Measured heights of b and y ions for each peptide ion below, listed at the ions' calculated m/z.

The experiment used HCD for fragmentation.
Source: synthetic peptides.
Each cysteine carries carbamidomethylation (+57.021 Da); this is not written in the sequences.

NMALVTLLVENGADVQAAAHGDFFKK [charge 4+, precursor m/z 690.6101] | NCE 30
147.1128=13 y1
246.0907=40 b2
275.2078=8 y2
317.1278=38 b3
317.1678=1 y8^3
422.2762=2 y3
430.2119=24 b4
439.7296=2 y7^2
529.2803=16 b5
546.2853=8 y10^2
569.3446=14 y4
602.2919=8 y17^3
610.3146=14 y11^2
630.3279=22 b6
659.8488=23 y12^2
684.3715=5 y5
717.3622=37 y13^2
741.3930=19 y6
743.4120=28 b7
752.8808=18 y14^2
781.3915=69 y15^2
838.4130=89 y16^2
856.4961=27 b8
878.4519=18 y7
902.9343=95 y17^2
949.4890=19 y8
952.4685=100 y18^2
955.5645=2 b9
1009.0105=22 y19^2
1010.0200=16 b20^2
1020.5261=15 y9
1091.5632=20 y10
1116.0764=8 y21^2
1219.6218=11 y11
1318.6902=4 y12
1433.7172=5 y13

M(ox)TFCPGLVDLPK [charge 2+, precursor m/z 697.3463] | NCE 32
147.1128=5 y1
244.1656=45 y2
249.0903=62 b2
357.2496=16 y3
396.1588=27 b3
419.7553=10 y8^2
472.2766=15 y4
499.7706=5 y9^2
556.1894=5 b4
571.3450=11 y5
684.4291=4 y6
741.4505=11 y7
823.3477=1 b7
838.5033=100 y8
998.5339=28 y9
1145.6023=17 y10
1246.6500=4 y11

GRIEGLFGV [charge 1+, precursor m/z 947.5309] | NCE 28
214.1299=18 b2
322.1761=10 y3
327.2139=7 b3
435.2602=3 y4
456.2565=100 b4
492.2816=3 y5
513.2780=7 b5
621.3243=5 y6
626.3621=10 b6
734.4083=5 y7
773.4304=15 b7
890.5094=5 y8

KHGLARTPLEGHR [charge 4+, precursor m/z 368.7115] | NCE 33
156.5926=18 y2^2
175.1190=100 y1
185.1033=24 y3^2
249.6246=2 y4^2
254.1555=2 b5^2
255.4890=7 b7^3
266.1612=3 b2
287.8400=2 b8^3
312.1779=21 y2
332.2061=6 b6^2
354.6930=7 y6^2
369.1993=90 y3
382.7299=27 b7^2
431.2563=5 b8^2
448.5812=45 y12^3
487.7983=11 b9^2
498.2419=50 y4
518.7859=24 y9^2
552.3196=3 b10^2
575.3280=13 y10^2
603.8387=53 y11^2
611.3260=9 y5
708.3787=8 y6
809.4265=3 y7

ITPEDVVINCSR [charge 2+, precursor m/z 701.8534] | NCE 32
175.1190=30 y1
215.1390=19 b2
262.1510=4 y2
422.1816=10 y3
536.2245=40 y4
594.7875=100 y10^2
645.3113=11 y11^2
649.3086=85 y5
655.3297=2 b6
748.3770=96 y6
754.3981=1 b7
847.4454=38 y7
962.4724=78 y8
1091.5150=38 y9
1188.5677=65 y10
1228.5878=1 b11
1289.6155=2 y11

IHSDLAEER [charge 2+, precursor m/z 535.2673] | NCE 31
175.1190=7 y1
251.1503=47 b2
304.1616=14 y2
338.1823=4 b3
433.2041=2 y3
453.2092=3 b4
478.7253=74 y8^2
504.2412=5 y4
617.3253=20 y5
732.3522=15 y6
766.3730=1 b7
819.3843=100 y7
956.4432=4 y8